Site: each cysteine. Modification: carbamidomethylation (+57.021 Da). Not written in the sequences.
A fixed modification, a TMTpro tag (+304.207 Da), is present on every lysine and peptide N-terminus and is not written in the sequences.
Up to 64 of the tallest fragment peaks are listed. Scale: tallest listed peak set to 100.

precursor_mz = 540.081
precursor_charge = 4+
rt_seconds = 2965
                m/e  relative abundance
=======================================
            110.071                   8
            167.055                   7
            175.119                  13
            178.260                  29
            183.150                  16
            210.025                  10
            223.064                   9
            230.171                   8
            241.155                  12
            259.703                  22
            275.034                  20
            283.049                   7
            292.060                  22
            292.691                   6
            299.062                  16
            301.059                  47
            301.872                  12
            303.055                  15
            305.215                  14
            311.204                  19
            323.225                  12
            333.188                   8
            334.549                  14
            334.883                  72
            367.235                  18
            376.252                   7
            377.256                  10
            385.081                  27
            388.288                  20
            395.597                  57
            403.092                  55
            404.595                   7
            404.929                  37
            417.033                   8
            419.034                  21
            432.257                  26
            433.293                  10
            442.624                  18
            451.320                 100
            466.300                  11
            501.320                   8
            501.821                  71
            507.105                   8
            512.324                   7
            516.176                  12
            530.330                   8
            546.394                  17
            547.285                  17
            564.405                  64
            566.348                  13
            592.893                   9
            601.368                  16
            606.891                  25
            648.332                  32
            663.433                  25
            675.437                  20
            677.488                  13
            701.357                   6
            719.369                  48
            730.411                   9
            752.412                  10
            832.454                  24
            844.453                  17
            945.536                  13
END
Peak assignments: y1 +R 175.119 | y3 +AS 333.188 | y4 +V 432.257 | y5 +D 547.285 | y6 +T 648.332 | y7 +A 719.369 | y8 +I 832.454 | y9 +L 945.536 | b3^2 +HGK 466.300 | b3^3 311.204 | b4^2 +A 501.821 | b4^3 334.883 | b5^3 +P 367.235 | b6^2 +I 606.891 | b6^3 404.929 | b7^2 +L 663.433 | b7^3 442.624 | y7-H2O 701.357 | Imm-H 110.071 | tag ion 305.215
Match: HGKAPILIATDVASR
Chance of being right: 0.99
Molecular formula: C84[13C]14H167N23[15N]4O26; Share of listed intensity explained: 38%; Bond coverage: 11 of 14

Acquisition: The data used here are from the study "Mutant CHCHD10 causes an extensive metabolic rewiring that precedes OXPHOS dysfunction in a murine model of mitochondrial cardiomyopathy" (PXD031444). Sample from Mus musculus. Sample details: material: heart. Peptides were produced with trypsin as the protease. Measured on Orbitrap Fusion Lumos (HCD).